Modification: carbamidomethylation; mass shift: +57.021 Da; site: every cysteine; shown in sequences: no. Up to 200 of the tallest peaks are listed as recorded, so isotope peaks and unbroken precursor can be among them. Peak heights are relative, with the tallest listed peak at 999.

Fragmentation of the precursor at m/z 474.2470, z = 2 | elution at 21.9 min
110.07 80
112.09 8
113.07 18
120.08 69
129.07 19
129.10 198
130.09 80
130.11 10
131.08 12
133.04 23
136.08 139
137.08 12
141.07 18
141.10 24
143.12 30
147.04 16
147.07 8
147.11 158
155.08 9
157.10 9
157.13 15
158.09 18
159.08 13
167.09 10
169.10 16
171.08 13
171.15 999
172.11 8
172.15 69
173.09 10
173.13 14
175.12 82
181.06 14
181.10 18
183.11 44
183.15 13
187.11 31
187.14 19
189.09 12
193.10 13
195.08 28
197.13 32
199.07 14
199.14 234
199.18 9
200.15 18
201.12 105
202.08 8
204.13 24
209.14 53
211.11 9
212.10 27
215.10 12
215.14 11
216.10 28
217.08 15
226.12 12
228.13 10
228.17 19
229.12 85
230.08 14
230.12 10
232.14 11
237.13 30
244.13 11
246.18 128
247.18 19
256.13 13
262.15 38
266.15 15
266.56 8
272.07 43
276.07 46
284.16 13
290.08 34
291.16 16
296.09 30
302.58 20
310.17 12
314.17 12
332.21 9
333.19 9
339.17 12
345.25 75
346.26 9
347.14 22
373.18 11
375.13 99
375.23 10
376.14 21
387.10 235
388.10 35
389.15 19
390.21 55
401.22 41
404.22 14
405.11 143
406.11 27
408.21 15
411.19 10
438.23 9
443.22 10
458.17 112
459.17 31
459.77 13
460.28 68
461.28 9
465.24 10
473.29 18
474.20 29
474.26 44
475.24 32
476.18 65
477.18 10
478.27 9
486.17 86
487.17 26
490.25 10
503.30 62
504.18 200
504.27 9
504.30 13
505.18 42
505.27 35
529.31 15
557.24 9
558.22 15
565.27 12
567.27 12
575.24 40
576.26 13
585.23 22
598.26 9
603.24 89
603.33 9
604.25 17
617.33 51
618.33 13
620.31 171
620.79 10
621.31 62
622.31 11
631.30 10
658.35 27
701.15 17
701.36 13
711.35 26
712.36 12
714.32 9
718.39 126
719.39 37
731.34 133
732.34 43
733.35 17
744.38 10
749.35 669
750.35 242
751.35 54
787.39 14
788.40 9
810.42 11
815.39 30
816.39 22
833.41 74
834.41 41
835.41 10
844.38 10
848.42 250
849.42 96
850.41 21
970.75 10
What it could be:
#1 VVECDVVK [99%]
Error: +0.1 ppm | Intensity explained: 65% | Backbone bonds with an ion: 7 of 7 | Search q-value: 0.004 | Protein match: receptor protein serine/threonine kinase (GEV33_011131, A0A8J6L5D4) | Position in protein: 1473-1480 | Protein's organism: Tenebrio molitor | Order taken from the database: none
Explained peaks: 129.10 y1-H2O+, 130.09 y1-NH3+, 130.11 y1-H2O+ iso1, 133.04 imm(C(cam)), 147.11 y1+, 171.15 a2+, 172.15 a2+ iso1, 187.11 int(DV-CO), 199.14 b2+, 200.15 b2+ iso1, 201.12 int(VE-CO), 211.11 int(VE-H2O), 215.10 int(DV), 228.17 y2-H2O+, 229.12 int(VE), 230.12 int(VE) iso1, 246.18 y2+, 247.18 y2+ iso1, 272.07 int(EC-H2O), 276.07 int(CD), 290.08 int(EC), 310.17 b3-H2O+, 314.17 int(DVV), 345.25 y3+, 346.26 y3+ iso1, 375.13 int(CDV), 376.14 int(CDV) iso1, 387.10 int(ECD-H2O), 388.10 int(ECD-H2O) iso1, 389.15 int(VEC), 405.11 int(ECD), 406.11 int(ECD) iso1, 460.28 y4+, 461.28 y4+ iso1, 465.24 p-H2O++, 474.20 int(CDVV), 504.18 int(VECD), 505.18 int(VECD) iso1, 585.23 b5-H2O+, 603.24 b5+, 604.25 b5+ iso1, 620.31 y5+, 621.31 y5+ iso1, 622.31 y5+ iso2, 731.34 y6-H2O+, 732.34 y6-H2O+ iso1, 749.35 y6+, 750.35 y6+ iso1, 751.35 y6+ iso2, 848.42 y7+, 849.42 y7+ iso1

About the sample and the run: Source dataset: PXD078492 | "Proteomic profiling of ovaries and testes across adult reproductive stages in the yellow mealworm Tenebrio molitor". Sample source (organism): Tenebrio molitor. Recorded for this sample: material: ovary; time: 1 days post-eclosion. The digestion used trypsin. Mass spectrometer Q Exactive HF, fragmentation HCD.